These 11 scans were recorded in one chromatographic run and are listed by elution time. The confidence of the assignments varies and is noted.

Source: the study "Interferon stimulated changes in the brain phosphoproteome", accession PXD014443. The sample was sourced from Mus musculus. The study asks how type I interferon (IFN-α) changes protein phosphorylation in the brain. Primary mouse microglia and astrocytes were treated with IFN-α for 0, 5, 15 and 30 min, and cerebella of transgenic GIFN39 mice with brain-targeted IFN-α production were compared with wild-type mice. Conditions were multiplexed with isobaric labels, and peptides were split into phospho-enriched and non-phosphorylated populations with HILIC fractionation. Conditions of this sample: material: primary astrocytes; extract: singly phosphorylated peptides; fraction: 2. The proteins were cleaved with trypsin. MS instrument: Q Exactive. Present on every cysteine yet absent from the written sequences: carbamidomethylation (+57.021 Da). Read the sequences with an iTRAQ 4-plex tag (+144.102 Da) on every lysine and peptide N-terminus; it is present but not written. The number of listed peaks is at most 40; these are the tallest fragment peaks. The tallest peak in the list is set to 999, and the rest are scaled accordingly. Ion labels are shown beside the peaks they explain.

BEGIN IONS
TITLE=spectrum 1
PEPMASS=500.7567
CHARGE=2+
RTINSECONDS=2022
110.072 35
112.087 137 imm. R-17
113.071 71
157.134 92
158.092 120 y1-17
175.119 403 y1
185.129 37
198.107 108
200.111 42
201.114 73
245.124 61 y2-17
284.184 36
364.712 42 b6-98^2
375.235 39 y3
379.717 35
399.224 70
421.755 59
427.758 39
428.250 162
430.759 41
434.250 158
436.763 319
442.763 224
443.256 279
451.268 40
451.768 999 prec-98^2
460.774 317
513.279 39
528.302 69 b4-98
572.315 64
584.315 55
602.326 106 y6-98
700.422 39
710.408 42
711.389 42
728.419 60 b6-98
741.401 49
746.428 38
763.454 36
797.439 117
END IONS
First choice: RASS[+79.9663]LSR [0.65]; else RAS[+79.9663]SLSR [0.30]
Same sequence; the site is what is uncertain.

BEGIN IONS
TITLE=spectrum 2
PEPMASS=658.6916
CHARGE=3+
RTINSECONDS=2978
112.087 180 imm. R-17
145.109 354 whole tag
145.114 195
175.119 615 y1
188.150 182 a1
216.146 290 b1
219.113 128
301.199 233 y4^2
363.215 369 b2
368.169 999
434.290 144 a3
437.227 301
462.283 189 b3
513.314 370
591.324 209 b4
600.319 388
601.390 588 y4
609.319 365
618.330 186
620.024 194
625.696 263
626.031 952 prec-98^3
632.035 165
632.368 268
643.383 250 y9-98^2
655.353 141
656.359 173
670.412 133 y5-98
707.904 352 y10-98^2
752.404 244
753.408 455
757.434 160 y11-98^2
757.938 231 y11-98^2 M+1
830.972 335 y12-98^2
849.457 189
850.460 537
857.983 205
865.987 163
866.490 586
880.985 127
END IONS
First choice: AFVESQQKS[+79.9663]PGKR [0.95]
Molecular formula: C75[13C]9H141N23[15N]3O26P | Explained intensity: 46% | Backbone bonds with an ion: 6 of 12 | Taxon: Mus musculus

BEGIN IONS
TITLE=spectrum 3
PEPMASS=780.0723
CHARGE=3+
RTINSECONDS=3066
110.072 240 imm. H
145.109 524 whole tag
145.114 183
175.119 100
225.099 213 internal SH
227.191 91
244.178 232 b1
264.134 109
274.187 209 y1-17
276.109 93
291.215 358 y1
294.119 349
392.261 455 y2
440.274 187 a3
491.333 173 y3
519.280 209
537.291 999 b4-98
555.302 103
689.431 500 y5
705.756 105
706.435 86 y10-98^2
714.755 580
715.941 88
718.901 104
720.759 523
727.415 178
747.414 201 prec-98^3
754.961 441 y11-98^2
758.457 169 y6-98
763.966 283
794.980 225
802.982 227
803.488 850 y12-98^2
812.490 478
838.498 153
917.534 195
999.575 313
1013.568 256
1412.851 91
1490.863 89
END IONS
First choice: VSHS[+79.9663]PPPKQRS[+79.9663]PTVTK [0.90]; else VS[+79.9663]HSPPPKQRS[+79.9663]PTVTK [0.10]
Same sequence; the site is what is uncertain.
Molecular formula: C88[13C]9H166N27[15N]3O32P2 | Explained intensity: 53% | Backbone bonds with an ion: 5 of 15 | Taxon: Mus musculus

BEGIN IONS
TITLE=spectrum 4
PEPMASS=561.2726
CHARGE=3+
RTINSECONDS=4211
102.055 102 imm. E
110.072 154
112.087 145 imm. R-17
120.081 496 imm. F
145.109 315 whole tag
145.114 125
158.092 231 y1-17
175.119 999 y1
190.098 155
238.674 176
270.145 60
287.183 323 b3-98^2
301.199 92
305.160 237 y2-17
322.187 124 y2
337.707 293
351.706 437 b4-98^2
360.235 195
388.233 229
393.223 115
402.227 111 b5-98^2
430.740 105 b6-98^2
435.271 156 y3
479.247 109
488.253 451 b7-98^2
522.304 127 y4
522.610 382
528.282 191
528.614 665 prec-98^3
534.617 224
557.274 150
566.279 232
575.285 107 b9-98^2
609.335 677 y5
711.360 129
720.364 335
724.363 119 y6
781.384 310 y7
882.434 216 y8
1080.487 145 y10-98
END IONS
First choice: SKS[+79.9663]ETGDSSIFR [0.70]; else S[+79.9663]KSETGDSSIFR [0.25]
Same sequence; the site is what is uncertain.
Taxon: Mus musculus

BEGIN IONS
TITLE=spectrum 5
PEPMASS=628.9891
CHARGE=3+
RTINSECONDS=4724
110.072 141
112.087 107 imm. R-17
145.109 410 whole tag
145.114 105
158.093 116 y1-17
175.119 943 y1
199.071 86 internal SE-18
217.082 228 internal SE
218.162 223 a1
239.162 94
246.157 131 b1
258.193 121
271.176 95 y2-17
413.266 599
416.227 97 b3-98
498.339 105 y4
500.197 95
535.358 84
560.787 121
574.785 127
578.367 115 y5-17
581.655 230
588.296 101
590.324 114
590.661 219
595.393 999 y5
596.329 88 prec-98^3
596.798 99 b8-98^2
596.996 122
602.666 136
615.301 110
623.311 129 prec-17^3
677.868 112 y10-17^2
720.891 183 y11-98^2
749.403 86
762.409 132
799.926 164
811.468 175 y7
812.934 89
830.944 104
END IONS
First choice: TTS[+79.9663]QCKSEPPLLR [0.80]; else TT[+79.9663]SQCKSEPPLLR [0.15]
Same sequence; the site is what is uncertain.
Taxon: Mus musculus

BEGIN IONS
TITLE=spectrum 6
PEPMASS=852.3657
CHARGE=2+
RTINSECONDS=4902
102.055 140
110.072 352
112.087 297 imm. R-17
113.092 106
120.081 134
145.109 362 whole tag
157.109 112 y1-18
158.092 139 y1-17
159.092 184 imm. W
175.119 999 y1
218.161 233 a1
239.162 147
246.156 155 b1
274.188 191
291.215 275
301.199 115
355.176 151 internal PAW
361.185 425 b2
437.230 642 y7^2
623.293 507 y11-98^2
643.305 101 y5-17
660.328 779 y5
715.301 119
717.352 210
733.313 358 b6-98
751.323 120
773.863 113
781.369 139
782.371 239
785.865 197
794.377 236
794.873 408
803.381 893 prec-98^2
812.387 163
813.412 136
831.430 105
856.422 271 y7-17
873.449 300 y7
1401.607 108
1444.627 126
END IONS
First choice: TDS[+79.9663]TSDGRPAWMR [0.35]; else TDST[+79.9663]SDGRPAWMR [0.25]; else TDSTS[+79.9663]DGRPAWMR [0.25]
Same sequence; the site is what is uncertain.
Taxon: Mus musculus

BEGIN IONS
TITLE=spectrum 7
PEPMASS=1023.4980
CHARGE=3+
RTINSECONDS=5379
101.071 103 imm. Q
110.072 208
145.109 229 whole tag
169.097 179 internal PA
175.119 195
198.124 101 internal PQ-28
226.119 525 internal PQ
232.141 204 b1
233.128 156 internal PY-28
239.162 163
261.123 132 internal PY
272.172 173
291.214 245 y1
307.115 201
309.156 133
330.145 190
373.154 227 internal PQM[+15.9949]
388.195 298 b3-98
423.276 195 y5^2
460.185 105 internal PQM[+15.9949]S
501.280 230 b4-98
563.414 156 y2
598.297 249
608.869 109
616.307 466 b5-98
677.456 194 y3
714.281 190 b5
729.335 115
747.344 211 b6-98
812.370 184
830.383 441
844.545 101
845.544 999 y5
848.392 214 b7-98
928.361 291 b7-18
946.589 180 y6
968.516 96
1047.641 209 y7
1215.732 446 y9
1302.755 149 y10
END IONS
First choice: SSS[+79.9663]LDMTPYSTPQM[+15.9949]SPATTPANKK [0.60]; else SS[+79.9663]SLDMTPYSTPQM[+15.9949]SPATTPANKK [0.35]
Same sequence; the site is what is uncertain.
Taxon: Mus musculus

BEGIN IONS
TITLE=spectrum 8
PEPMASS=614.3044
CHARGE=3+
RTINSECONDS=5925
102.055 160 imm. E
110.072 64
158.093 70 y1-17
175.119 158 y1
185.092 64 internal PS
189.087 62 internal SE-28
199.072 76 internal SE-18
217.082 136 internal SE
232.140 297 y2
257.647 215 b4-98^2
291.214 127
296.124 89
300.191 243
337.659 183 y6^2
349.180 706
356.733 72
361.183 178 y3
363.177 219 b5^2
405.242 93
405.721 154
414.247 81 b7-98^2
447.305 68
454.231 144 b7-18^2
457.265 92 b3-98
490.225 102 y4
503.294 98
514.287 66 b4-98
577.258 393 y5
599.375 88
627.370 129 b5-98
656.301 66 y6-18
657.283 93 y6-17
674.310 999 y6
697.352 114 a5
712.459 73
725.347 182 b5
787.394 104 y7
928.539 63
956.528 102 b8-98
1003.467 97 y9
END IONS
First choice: RSS[+79.9663]GLISELPSEEGR [0.55]; else RS[+79.9663]SGLISELPSEEGR [0.45]
Same sequence; the site is what is uncertain.
Taxon: Mus musculus

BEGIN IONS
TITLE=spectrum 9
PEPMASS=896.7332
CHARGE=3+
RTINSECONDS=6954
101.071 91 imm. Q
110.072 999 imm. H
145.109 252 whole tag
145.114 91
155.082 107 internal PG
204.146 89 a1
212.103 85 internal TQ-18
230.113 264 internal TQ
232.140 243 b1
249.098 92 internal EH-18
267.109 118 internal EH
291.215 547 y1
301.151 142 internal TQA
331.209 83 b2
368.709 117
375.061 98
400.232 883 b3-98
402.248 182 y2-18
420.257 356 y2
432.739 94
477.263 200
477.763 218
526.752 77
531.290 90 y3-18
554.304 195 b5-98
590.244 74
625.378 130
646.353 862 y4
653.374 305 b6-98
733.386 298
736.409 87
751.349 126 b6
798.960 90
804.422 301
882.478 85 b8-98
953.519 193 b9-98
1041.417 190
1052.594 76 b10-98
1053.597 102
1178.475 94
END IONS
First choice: SVS[+79.9663]PGVTQAVVEEHCAS[+79.9663]PEEK [0.95]
Molecular formula: C101[13C]6H176N28[15N]2O44P2S | Explained intensity: 74% | Backbone bonds with an ion: 6 of 20 | Taxon: Mus musculus

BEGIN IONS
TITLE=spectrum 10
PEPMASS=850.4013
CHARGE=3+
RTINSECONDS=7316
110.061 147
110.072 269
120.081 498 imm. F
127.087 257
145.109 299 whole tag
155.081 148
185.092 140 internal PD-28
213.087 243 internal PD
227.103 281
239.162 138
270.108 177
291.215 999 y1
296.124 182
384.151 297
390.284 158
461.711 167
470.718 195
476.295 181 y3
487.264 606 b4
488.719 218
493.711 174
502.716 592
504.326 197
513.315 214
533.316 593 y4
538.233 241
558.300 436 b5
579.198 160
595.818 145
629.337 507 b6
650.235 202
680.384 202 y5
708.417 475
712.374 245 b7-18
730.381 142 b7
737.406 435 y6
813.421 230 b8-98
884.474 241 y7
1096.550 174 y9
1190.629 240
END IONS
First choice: IGGDAATT[+79.9663]VNNNTPDFGFGGQK [0.55]; else IGGDAATTVNNNT[+79.9663]PDFGFGGQK [0.40]
Same sequence; the site is what is uncertain.
Taxon: Mus musculus

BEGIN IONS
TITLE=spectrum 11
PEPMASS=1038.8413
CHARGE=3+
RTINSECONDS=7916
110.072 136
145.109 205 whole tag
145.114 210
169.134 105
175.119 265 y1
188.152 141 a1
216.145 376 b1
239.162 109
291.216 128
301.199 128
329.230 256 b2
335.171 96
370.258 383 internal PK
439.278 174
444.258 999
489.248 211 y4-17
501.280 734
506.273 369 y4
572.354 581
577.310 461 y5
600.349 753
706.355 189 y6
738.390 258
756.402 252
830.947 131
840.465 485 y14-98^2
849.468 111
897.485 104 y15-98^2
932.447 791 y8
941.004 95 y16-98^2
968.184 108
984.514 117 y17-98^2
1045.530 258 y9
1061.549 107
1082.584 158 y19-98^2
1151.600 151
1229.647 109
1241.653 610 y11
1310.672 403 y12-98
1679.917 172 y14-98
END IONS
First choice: ALNGVSS[+79.9663]PVSSNPKS[+79.9663]PVLPEEAPFSR [0.75]; else ALNGVS[+79.9663]SPVSSNPKS[+79.9663]PVLPEEAPFSR [0.25]
Same sequence; the site is what is uncertain.
Taxon: Mus musculus